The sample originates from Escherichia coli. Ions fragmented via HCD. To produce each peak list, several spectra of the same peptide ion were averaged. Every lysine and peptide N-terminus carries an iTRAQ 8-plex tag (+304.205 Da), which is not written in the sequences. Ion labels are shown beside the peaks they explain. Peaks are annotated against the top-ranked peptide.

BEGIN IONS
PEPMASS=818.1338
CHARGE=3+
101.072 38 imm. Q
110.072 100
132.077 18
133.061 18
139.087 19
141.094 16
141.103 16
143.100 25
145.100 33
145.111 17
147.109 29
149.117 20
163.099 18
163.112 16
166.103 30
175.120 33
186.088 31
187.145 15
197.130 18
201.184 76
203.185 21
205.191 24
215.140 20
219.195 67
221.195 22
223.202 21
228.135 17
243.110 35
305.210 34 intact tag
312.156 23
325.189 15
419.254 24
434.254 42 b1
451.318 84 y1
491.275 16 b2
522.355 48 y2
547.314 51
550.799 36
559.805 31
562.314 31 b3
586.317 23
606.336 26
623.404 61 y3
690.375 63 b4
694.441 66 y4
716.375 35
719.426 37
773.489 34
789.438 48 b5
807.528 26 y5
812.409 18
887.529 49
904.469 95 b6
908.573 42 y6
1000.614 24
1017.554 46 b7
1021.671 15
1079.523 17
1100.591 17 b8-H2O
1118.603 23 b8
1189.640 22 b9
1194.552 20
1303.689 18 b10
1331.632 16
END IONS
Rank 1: EGAQVDLTANQLTLATAK
Certainty: 99%
Mods: only the fixed ones | Formula: C92[13C]14H182N28[15N]2O35 | Share of listed intensity explained: 39% | Bonds covered: 16 of 17 | From protein: Heat shock protein HslJ (hslJ, P52644) | Protein positions: 111-128 | Organism: Escherichia coli | Order not shown by the fragments: Q11-L12